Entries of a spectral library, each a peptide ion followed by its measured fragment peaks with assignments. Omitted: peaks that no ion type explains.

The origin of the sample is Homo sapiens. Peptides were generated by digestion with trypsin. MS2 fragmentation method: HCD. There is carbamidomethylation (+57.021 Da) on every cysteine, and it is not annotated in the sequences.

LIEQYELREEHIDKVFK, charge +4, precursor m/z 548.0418
110.07 / 27 imm. H
120.08 / 22 imm. F
129.10 / 59 y1-H2O
136.07 / 100 imm. Y
147.11 / 23 y1
199.18 / 42 a2
227.17 / 11 b2
294.18 / 12 y2
393.25 / 3 y3
655.00 / 6 y15³⁺
707.39 / 5 y11²⁺
749.45 / 5 y6
771.91 / 5 y12²⁺
826.40 / 8 b13-NH3²⁺
853.44 / 14 y13²⁺
917.47 / 7 y14²⁺
981.99 / 4 y15²⁺
ID confidence: 0.99

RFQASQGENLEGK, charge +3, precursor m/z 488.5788
129.10 / 100 y1-H2O
147.11 / 29 y1
204.13 / 32 y2
216.62 / 17 b3²⁺
286.65 / 11 b5-H2O²⁺
301.11 / 9 int GEN
304.18 / 18 b2
315.17 / 17 y3-H2O
333.18 / 16 y3
432.24 / 50 b3
446.26 / 11 y4
475.28 / 27 a4
503.27 / 49 b4
560.30 / 26 y5
572.29 / 29 b5-H2O
590.30 / 26 b5
746.37 / 46 y7
775.38 / 9 b7
857.40 / 17 y8-NH3
874.43 / 6 y8
904.43 / 4 b8
1001.45 / 2 b9-NH3
1018.47 / 4 b9
ID confidence: 0.99